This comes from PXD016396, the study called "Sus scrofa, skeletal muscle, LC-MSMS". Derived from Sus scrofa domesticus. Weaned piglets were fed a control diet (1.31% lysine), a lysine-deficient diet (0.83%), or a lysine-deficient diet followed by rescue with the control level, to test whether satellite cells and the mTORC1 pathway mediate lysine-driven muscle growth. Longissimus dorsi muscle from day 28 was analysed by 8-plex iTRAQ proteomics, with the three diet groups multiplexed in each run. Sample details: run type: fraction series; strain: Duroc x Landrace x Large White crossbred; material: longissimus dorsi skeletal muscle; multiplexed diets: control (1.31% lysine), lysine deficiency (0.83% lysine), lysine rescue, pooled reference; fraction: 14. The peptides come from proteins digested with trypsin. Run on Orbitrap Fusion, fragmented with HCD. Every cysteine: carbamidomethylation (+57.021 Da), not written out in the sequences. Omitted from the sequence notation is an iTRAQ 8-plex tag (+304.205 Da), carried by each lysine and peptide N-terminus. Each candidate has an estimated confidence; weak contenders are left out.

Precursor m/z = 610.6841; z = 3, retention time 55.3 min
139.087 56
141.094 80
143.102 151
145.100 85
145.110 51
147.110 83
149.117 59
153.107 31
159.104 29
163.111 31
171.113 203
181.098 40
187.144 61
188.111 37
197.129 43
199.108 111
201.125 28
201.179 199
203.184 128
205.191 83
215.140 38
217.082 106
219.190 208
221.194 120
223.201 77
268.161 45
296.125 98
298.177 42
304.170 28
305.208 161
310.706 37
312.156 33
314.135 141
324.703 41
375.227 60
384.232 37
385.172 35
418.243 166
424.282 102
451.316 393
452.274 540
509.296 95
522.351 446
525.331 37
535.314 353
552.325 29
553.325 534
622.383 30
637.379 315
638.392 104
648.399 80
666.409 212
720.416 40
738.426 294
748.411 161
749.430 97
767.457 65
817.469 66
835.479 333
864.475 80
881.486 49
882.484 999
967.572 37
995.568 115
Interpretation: FTITDLPTDAK (0.99)
PTMs: only the fixed ones
Elemental formula: C69[13C]14H136N18[15N]2O25
Calculated mass: 1829.0396 Da
Cleavages seen: 10 of 10
Observed mass: 1829.030 Da
Order taken from the database: none
Assignments:
139.087 56 n/a
141.094 80 n/a
143.102 151 n/a
145.100 85 n/a
145.110 51 n/a
147.110 83 n/a
149.117 59 n/a
153.107 31 n/a
159.104 29 n/a
163.111 31 n/a
171.113 203 internal-PT-CO
181.098 40 internal-PT-H2O
187.144 61 internal-TI-CO
188.111 37 n/a
197.129 43 internal-TI-H2O
199.108 111 internal-PT
201.125 28 n/a
201.179 199 n/a
203.184 128 n/a
205.191 83 n/a
215.140 38 internal-TI
217.082 106 internal-TD
219.190 208 n/a
221.194 120 n/a
223.201 77 n/a
268.161 45 n/a
296.125 98 internal-PTD-H2O
298.177 42 n/a
304.170 28 n/a
305.208 161 n/a
310.706 37 n/a
312.156 33 n/a
314.135 141 internal-PTD
324.703 41 n/a
375.227 60 n/a
384.232 37 n/a
385.172 35 internal-PTDA
418.243 166 y5++
424.282 102 a1
451.316 393 y1
452.274 540 b1
509.296 95 n/a
522.351 446 y2
525.331 37 a2
535.314 353 b2-H2O
552.325 29 n/a
553.325 534 b2
622.383 30 n/a
637.379 315 y3
638.392 104 n/a
648.399 80 b3-H2O
666.409 212 b3
720.416 40 y4-H2O
738.426 294 y4
748.411 161 n/a
749.430 97 n/a
767.457 65 b4
817.469 66 y5-H2O
835.479 333 y5
864.475 80 b5-H2O
881.486 49 n/a
882.484 999 b5
967.572 37 a6
995.568 115 b6